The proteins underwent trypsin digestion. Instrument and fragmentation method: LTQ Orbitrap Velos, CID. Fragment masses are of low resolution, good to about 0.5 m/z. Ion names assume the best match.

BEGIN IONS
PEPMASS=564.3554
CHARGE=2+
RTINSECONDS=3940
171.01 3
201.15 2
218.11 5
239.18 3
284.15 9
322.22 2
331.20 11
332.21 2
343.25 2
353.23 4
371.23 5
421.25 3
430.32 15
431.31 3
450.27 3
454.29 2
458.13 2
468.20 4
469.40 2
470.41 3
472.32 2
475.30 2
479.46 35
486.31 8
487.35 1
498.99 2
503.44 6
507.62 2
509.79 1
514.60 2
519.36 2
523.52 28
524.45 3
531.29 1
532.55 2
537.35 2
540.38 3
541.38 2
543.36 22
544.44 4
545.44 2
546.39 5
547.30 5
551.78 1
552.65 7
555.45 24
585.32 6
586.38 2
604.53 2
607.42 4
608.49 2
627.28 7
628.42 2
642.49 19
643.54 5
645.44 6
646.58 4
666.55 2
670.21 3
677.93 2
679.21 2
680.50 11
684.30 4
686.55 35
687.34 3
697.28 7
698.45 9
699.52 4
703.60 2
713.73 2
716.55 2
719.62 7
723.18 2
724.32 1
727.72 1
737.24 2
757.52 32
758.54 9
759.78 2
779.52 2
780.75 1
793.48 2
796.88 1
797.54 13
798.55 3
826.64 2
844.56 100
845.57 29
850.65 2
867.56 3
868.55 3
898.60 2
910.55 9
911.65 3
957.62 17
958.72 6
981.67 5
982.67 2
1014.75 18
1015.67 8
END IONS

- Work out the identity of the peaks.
  y2 +AK (218.11) | y3 +L (331.20) | y4 +V (430.32) | y5 +I (543.36) | y6 +V (642.49) | y7 +D (757.52) | y8 +S (844.56) | y9 +I (957.62) | y9^2+ (479.46) | y10 +G (1014.75) | b3 +LGI (284.15) | b4 +S (371.23) | b5 +D (486.31) | b6 +V (585.32) | b7 +I (698.45) | b8 +V (797.54) | b9 +L (910.55) | b10 +A (981.67) | y2-NH3 (201.15) | b4-H2O (353.23) | b5-H2O (468.20) | b7-H2O (680.50) | p-H2O^2+ (555.45) | y4 M+1 (431.31) | b5 M+1 (487.35) | y5 M+1 (544.44) | b6 M+1 (586.38) | y6 M+1 (643.54) | b7 M+1 (699.52) | y7 M+1 (758.54) | b8 M+1 (798.55) | y8 M+1 (845.57) | b9 M+1 (911.65) | y9 M+1 (958.72) | b10 M+1 (982.67) | y10 M+1 (1015.67)

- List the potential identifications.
  LGISDVIVLAK [secure, 99%]